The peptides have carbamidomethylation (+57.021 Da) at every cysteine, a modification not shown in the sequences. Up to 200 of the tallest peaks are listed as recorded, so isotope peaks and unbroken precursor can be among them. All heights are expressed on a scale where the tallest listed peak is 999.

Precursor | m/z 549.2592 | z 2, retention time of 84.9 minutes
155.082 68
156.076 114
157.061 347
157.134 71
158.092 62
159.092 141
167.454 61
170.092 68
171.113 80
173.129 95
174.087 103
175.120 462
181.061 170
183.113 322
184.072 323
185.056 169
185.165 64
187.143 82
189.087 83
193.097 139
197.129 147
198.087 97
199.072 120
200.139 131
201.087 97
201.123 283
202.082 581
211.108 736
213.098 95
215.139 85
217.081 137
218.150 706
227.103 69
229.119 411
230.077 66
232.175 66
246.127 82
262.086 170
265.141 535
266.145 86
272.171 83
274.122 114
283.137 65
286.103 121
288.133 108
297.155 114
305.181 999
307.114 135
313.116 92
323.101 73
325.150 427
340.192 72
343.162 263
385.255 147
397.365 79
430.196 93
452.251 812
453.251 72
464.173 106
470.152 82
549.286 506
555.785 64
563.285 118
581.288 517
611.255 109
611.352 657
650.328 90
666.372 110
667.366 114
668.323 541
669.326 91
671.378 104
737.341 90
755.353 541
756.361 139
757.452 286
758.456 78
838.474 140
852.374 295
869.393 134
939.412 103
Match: [Formyl]-ISNSSEFSAK, fairly confident
Modified residues: formylation on the N-terminus | Molecular formula: C46H72N12O19 | Calculated mass: 1096.5037 Da | Bonds covered: 7 of 9 | From protein: Pleckstrin and Sec7 domain containing 3 (Psd3, Q8C0E9) | Protein positions: 41-50 | Species: Mus musculus | Observed mass: 1096.504 Da | Order not fixed by the main ion series: I1-S2, A9-K10
Peaks accounted for:
- 174.087: internal SN-CO
- 184.072: internal SN-H2O
- 189.087: internal SE-CO
- 199.072: internal SE-H2O
- 200.139: y2-H2O+
- 201.123: a2+
- 202.082: internal SN
- 211.108: b2-H2O+
- 217.081: internal SE
- 218.150: y2+
- 229.119: b2+
- 305.181: y3+
- 325.150: b3-H2O+
- 343.162: b3+
- 430.196: b4+
- 452.251: y4+
- 453.251: y4+ isotope
- 563.285: y5-H2O+
- 581.288: y5+
- 668.323: y6+
- 669.326: y6+ isotope
- 737.341: y7-H2O+
- 755.353: y7+
- 756.361: y7+ isotope
- 852.374: y8-NH3+
- 869.393: y8+
- 939.412: y9-NH3+

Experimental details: Sample species: Mus musculus. Enzymatic digestion was performed using trypsin. Instrument used: Q Exactive. Fragmentation used: HCD.